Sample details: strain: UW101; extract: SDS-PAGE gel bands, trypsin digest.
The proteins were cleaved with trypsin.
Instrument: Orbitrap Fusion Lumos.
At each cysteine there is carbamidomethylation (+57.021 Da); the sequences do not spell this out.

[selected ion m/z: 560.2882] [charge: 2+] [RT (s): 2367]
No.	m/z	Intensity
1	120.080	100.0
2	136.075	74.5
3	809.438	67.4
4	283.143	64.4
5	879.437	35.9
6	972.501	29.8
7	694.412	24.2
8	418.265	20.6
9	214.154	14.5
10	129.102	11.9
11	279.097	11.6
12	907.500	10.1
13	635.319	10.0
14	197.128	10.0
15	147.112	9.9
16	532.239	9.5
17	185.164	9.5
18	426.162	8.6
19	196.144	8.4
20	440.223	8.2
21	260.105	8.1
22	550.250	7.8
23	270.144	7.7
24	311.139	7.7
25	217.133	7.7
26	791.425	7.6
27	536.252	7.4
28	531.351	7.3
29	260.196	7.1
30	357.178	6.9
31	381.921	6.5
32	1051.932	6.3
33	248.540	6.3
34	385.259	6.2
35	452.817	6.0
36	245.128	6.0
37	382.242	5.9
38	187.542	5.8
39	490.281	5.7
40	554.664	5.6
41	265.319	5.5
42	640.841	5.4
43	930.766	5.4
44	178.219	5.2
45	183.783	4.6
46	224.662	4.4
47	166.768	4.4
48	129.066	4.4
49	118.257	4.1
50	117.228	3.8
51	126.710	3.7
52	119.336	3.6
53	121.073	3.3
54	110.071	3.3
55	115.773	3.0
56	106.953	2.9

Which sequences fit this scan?
#1 FYDYIGTLK, 99%

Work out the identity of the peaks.
120.080 is immonium F | 129.102 is y1-H2O | 136.075 is immonium Y | 147.112 is y1 | 260.196 is y2 | 279.097 is int(YD) | 283.143 is a2 | 311.139 is b2 | 418.265 is y4 | 426.162 is b3 | 531.351 is y5 | 694.412 is y6 | 791.425 is y7-H2O | 809.438 is y7 | 972.501 is y8

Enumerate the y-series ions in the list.
y1, y2, y4, y5, y6, y7 and y8.